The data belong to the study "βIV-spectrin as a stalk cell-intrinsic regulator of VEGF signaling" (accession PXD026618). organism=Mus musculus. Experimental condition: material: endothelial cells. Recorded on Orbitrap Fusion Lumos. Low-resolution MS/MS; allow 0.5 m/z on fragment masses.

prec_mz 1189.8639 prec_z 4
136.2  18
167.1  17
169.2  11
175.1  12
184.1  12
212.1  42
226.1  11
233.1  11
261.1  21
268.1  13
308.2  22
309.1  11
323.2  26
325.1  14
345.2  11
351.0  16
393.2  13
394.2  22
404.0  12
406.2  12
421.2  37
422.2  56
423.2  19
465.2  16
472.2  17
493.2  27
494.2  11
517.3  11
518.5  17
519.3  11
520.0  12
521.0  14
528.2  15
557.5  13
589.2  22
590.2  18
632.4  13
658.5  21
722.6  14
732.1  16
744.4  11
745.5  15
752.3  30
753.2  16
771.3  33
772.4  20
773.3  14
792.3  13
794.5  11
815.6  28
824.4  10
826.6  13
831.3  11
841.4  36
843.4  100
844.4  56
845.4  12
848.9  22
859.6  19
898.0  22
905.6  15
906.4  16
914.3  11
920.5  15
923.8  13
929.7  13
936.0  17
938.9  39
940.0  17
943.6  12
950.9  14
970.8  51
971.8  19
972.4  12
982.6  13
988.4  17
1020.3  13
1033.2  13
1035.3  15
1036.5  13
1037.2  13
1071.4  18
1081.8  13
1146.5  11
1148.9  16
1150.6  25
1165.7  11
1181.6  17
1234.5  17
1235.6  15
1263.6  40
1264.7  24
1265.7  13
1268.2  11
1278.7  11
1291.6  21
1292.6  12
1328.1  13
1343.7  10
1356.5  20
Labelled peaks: none made
Putative IDs: no peptide assigned
Measured neutral mass: 4755.426 Da